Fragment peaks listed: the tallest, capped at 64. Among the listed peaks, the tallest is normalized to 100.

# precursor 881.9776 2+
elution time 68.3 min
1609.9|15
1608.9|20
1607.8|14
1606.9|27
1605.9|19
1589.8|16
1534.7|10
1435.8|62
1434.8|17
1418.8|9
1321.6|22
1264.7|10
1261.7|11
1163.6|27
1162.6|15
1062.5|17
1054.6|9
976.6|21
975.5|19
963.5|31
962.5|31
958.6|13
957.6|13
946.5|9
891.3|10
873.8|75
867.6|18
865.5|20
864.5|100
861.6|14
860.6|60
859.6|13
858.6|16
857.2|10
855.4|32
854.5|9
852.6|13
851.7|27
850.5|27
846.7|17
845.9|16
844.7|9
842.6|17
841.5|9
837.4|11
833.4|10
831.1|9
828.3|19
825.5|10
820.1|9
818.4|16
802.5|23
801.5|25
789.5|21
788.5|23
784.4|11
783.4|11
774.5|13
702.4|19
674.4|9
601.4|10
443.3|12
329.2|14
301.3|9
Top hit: [TMT6plex]-VNGTTVSSPSTSLQR
Confidence: 90%
Theoretical neutral mass: 1761.9424 Da
Matched intensity: 21%
Fragment assignments:
301.3 a1
329.2 b1
443.3 b2
601.4 b4
674.4 y6-NH3 or a5
702.4 b5
783.4 b6-H2O
784.4 b6-NH3
788.5 y7
801.5 b6
957.6 b8-H2O
958.6 b8-NH3
962.5 y9
975.5 b8
1054.6 b9-H2O
1162.6 y11
1434.8 y14

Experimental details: The sample derives from Mus musculus. Protease: trypsin. Acquisition details: instrument Orbitrap Fusion Lumos, fragmentation CID. Low-resolution MS/MS; allow 0.5 m/z on fragment masses.